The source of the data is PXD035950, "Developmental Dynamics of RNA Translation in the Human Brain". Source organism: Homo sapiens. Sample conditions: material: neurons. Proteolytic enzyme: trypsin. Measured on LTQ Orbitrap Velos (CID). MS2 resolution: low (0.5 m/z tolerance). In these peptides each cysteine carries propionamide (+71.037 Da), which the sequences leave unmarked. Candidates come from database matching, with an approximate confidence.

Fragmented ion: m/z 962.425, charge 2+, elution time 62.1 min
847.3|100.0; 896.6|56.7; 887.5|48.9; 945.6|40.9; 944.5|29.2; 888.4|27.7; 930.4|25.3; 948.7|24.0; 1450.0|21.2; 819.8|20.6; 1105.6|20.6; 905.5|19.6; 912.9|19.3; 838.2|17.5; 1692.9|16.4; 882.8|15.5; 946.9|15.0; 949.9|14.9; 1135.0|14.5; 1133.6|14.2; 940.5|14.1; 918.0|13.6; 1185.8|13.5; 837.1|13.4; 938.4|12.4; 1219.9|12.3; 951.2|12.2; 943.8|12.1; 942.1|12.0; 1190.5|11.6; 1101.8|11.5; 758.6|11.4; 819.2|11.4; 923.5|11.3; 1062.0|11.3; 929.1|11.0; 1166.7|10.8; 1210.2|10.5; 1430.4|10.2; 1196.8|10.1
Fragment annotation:
758.6,b8
887.5,b9-H2O
888.4,b9-H2O 13C
905.5,b9
948.7,y8
949.9,y8 13C
1105.6,b11
1166.7,y10
1219.9,b12
1450.0,b14
1692.9,b16
Proposed peptides:
1. AM[+15.9949]LSGPGQFAENETNEVN: highly likely, 85%
Modified residues: oxidation on M2
Formula: C79H122N22O32S
Theoretical neutral mass: 1922.8316 Da
Bonds covered: 7 of 17
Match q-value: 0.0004
Protein match: Elongin-C (ELOC, Q15369)
Protein positions: 44-61
Protein's organism: Homo sapiens
Neutral mass: 1922.835 Da
Termini: one end was not made by the enzyme
Order not shown by the fragments: A1-Q8, E13-T14, N15-E16, V17-N18